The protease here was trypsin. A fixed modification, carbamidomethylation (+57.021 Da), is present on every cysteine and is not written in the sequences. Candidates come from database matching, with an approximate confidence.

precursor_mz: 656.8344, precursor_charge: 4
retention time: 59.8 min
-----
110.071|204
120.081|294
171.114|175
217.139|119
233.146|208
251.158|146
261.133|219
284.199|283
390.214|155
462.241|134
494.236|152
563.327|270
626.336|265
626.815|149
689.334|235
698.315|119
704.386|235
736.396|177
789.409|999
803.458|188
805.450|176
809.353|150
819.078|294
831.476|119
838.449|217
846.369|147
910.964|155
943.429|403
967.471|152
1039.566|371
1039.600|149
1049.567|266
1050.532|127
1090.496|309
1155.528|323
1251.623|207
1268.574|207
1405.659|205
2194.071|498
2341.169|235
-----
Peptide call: VALFPYLSVHMDPDIHPEPTAFK, 90%
Chemical formula: C124H182N28O33S
Calculated monoisotopic mass: 2623.3145 Da
Precursor error: -2.3 ppm
Share of listed intensity explained: 44%
Backbone bonds with an ion: 8 of 22
Order not fixed by the main ion series: V1-A2, P5-Y6, L7-D12, P13-D14, I15-H16, P17-E18, P19-K23
Fragment matches:
563.327: y5
789.409: y7
1039.566: y9
1251.623: y11
626.336: y11(2+)
967.471: y17(2+)
2194.071: y19
2341.169: y20
171.114: b2
284.199: b3
689.334: int. PDIHPE
110.071: H immonium
120.081: F immonium